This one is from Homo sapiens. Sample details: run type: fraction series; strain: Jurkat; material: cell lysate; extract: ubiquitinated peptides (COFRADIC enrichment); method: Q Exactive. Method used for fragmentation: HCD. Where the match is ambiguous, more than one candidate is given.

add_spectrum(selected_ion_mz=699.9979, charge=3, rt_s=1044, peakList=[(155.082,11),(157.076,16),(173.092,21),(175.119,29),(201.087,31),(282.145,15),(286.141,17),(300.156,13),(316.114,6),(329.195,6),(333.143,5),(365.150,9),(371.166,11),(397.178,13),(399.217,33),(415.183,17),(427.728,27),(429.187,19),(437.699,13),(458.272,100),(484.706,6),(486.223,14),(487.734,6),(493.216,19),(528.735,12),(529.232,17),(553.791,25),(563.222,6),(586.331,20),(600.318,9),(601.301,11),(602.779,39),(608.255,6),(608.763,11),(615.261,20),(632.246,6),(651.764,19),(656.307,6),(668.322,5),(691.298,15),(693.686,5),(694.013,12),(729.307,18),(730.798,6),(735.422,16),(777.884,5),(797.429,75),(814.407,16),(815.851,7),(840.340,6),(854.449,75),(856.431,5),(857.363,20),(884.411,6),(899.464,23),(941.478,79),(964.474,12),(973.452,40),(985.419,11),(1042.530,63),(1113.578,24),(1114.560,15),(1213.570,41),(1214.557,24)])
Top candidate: [Acetyl]-AEDKENQQATSGPNQPSVR - 0.75 / AEDK[Acetyl]ENQQATSGPNQPSVR - 0.25
The site of the modification is ambiguous.
Neutral mass: 2096.972 Da
Ions assigned for the leading candidate: y1 175.119; y4 458.272; y5 586.331; y7 797.429; y7 2+ 399.217; y8 854.449; y8 2+ 427.728; y9 941.478; y10 1042.530; y11 1113.578; b4 486.223; b5 615.261; b6 729.307; b7 857.363; b7 2+ 429.187; b8 985.419; b8 2+ 493.216; b9 2+ 528.735; b7-NH3 840.340; b8-NH3 2+ 484.706; b13-NH3 2+ 691.298; GP internal 155.082; AT internal 173.092; NQQ internal 371.166